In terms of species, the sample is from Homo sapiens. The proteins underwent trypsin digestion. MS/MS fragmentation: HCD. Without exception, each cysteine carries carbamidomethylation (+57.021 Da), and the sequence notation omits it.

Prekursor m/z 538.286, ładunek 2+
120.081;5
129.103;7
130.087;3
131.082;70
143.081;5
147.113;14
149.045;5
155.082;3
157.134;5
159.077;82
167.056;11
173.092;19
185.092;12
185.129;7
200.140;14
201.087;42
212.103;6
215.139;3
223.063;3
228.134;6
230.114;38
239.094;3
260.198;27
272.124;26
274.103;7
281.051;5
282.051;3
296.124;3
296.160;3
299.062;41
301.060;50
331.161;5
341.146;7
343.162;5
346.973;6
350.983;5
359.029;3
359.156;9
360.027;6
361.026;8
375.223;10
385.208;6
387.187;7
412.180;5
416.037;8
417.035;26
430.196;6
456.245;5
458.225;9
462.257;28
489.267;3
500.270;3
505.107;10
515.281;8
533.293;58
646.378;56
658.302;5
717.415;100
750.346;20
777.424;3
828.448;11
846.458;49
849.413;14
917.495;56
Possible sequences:
1. SAAQ(+0.98)ALASDLK (confidence 99%)
Mods: deamidation on Q4; Molecular formula: C45H78N12O18; Matched intensity: 72%; Residues whose order the peaks leave open: S1-A2
Labelled peaks:
m/z 147.113: y1
m/z 260.198: y2
m/z 375.223: y3
m/z 462.257: y4
m/z 533.293: y5
m/z 646.378: y6
m/z 717.415: y7
m/z 846.458: y8
m/z 917.495: y9
m/z 159.077: b2
m/z 230.114: b3
m/z 359.156: b4
m/z 430.196: b5
m/z 129.103: y1-H2O
m/z 130.087: y1-NH3
m/z 515.281: y5-H2O
m/z 828.448: y8-H2O
m/z 212.103: b3-H2O
m/z 341.146: b4-H2O
m/z 412.180: b5-H2O
m/z 131.082: a2
m/z 331.161: a4
m/z 143.081: internal-AA
m/z 157.134: internal-AL-CO
m/z 173.092: internal-AQ(+0.98)-CO
m/z 185.129: internal-AL
m/z 201.087: internal-AQ(+0.98)
m/z 272.124: internal-AAQ(+0.98)
m/z 274.103: internal-ASD
m/z 343.162: internal-AAQ(+0.98)A
m/z 385.208: internal-AQ(+0.98)AL
m/z 387.187: internal-LASD